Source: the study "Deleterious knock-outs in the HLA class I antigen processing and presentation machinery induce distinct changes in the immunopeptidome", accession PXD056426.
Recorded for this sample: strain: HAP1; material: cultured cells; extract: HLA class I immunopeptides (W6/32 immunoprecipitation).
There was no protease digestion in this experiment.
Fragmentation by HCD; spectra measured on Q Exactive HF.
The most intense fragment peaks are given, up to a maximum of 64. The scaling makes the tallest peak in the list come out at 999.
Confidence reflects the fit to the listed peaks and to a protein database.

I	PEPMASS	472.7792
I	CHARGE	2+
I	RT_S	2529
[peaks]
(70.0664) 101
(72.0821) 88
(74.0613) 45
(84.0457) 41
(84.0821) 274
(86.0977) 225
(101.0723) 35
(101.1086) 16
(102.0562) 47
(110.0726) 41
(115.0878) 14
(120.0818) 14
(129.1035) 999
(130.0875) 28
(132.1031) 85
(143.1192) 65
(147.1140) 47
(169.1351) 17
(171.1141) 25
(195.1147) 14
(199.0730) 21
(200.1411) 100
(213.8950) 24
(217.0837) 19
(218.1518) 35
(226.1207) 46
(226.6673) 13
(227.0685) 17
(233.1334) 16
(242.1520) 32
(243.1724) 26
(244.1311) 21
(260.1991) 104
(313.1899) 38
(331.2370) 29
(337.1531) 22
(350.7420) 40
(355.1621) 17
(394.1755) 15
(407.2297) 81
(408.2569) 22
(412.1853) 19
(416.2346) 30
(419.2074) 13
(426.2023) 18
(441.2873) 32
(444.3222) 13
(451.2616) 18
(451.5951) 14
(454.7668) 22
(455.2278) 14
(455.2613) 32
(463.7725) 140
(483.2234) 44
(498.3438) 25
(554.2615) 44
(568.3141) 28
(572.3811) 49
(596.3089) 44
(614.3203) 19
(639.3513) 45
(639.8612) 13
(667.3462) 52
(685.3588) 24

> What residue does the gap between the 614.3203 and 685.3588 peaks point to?
Delta = 71.0385; match: alanine (A) (residue mass 71.0371).

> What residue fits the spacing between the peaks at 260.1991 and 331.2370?
With a residue mass of 71.0371, alanine (A) matches the gap of 71.0379.

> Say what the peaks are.
84.0457 -> Imm-E-H2O | 84.0821 -> Imm-K-NH3 | 86.0977 -> Imm-L/I | 101.1086 -> Imm-K | 102.0562 -> a1 | 132.1031 -> y1 | 217.0837 -> a2 | 227.0685 -> b2-H2O | 242.1520 -> int(GAL) | 243.1724 -> y2-NH3 | 260.1991 -> y2 | 313.1899 -> int(GALA) | 331.2370 -> y3 | 350.7420 -> y7^2+ | 355.1621 -> b3-H2O | 407.2297 -> b8^2+ | 408.2569 -> y8^2+ | 412.1853 -> b4-H2O | 444.3222 -> y4 | 463.7725 -> prec-H2O^2+ | 483.2234 -> b5-H2O | 572.3811 -> y6 | 596.3089 -> b6-H2O | 614.3203 -> b6 | 667.3462 -> b7-H2O | 685.3588 -> b7

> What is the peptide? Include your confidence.
EDKGALAKL
Confidence: almost certain

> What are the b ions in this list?
b6, b7 and b8.

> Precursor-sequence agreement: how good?
Referenced to the computed m/z of 472.7742, the error is +10.6 ppm.

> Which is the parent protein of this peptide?
Large ribosomal subunit protein eL8 (RPL7A, P62424), residues 210 to 218.

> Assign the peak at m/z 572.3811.
The identity of the m/z 572.3811 peak is y6: the last 6 residues (GALAKL), charge 1+.